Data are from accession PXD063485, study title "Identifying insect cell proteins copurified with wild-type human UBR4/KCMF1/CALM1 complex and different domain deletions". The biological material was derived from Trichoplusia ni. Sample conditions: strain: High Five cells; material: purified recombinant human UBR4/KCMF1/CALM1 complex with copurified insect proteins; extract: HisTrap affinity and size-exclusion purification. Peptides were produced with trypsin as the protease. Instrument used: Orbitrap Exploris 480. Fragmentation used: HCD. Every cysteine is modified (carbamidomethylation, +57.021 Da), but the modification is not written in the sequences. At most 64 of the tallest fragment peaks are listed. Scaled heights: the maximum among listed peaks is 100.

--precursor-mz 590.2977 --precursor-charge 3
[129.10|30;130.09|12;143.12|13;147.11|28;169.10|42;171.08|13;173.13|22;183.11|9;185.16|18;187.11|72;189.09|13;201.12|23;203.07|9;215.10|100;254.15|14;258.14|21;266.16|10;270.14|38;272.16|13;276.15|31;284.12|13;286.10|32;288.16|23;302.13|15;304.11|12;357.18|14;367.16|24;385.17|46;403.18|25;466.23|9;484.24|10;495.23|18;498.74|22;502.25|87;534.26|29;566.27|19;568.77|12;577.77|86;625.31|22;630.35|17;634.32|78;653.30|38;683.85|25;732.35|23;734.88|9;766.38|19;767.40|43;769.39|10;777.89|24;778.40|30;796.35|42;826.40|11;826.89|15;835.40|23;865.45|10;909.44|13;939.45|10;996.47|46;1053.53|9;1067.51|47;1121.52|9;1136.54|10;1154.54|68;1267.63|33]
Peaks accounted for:
129.10: y1-H2O
130.09: y1-NH3
147.11: y1
171.08: int ST-H2O
173.13: int TV-CO
183.11: int TV-H2O
187.11: a2
189.09: int ST
201.12: int TV
203.07: int DS
215.10: b2
254.15: int LSA-H2O
258.14: y2-H2O
266.16: int HK
270.14: int STV-H2O
272.16: int LSA
276.15: y2
284.12: b3-H2O
286.10: int DST-H2O
288.16: int STV
302.13: b3
304.11: int DST
385.17: b4-H2O
403.18: b4
484.24: b5-H2O
498.74: y9^2
502.25: b5
534.26: y10^2
568.77: y11-H2O^2
577.77: y11^2
625.31: b13-H2O^2
630.35: y5
634.32: b13^2
683.85: y13^2
767.40: y6
777.89: y15^2
778.40: y15^2 13C
826.40: y16-H2O^2
826.89: y16-NH3^2
835.40: y16^2
939.45: y8
996.47: y9
1067.51: y10
1121.52: b12-H2O
1136.54: y11-H2O
1154.54: y11
1267.63: b13
Assignment: VDSTVLSAGGDHKPEEK
Match confidence: 0.99
Also possible: nothing close
Modifications: none | Molecular formula: C74H121N21O29 | Calculated monoisotopic mass: 1767.8639 Da | Mass error: +4.2 ppm | Intensity explained: 81% | Species: Trichoplusia ni | Observed mass: 1767.871 Da | Order not shown by the fragments: G10-D11, P14-E15